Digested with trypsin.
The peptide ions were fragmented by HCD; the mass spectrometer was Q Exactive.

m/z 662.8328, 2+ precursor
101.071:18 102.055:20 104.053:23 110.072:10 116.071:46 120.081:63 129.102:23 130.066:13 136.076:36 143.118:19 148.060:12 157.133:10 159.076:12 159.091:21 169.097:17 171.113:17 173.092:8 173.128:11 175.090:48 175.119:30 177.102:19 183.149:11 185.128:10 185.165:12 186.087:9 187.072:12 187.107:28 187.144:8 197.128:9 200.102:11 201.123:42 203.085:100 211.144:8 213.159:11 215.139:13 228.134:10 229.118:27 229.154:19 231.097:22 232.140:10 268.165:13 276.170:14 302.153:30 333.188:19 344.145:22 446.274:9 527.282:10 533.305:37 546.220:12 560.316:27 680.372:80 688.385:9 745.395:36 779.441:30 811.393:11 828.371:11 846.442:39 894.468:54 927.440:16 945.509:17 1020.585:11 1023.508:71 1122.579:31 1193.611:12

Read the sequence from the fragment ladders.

Precursor record: m/z 662.8328 | charge 2+ | neutral mass 1323.651 Da.

Here is the y series, read from the C-terminus and starting from water plus a proton (19.018):
y1 175.119: +156.101 = R
y2 232.140: +57.021 = G
y3 333.188: +101.048 = T
y4 446.274: +113.086 = L/I
y5 533.305: +87.031 = S
y6 680.372: +147.067 = F
y7 779.441: +99.069 = V
y8 894.468: +115.027 = D
y9 1023.508: +129.040 = E
y10 1122.579: +99.071 = V
y11 1193.611: +71.032 = A
From: last y ion; to: whole peptide (MH+); difference: 131.05 = M

b ladder from the N-terminus, baseline proton = 1.007:
b2 203.085: +202.078 = possibly A + M, or C + V, or D + S, or T + T
b3 302.153: +99.068 = V
b5 546.220: +244.067 = possibly D + E

The matching peptide is MAVEDVFSITGR; 1323.649 Da is its calculated mass. These steps cannot tell L from I.

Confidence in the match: 99%
Fragment assignments: 175.119 is y1+ | 232.140 is y2+ | 333.188 is y3+ | 446.274 is y4+ | 533.305 is y5+ | 680.372 is y6+ | 779.441 is y7+ | 894.468 is y8+ | 1023.508 is y9+ | 1122.579 is y10+ | 1193.611 is y11+ | 203.085 is b2+ | 302.153 is b3+ | 546.220 is b5+ | 175.090 is a2+ | 143.118 is AV-CO internal | 159.076 is TG internal | 171.113 is AV internal | 173.128 is SI-CO internal | 187.144 is IT-CO internal | 197.128 is IT-H2O internal | 201.123 is SI internal | 215.139 is IT internal | 229.118 is VE internal | 344.145 is VED internal | 102.055 is imm. E | 104.053 is imm. M | 120.081 is imm. F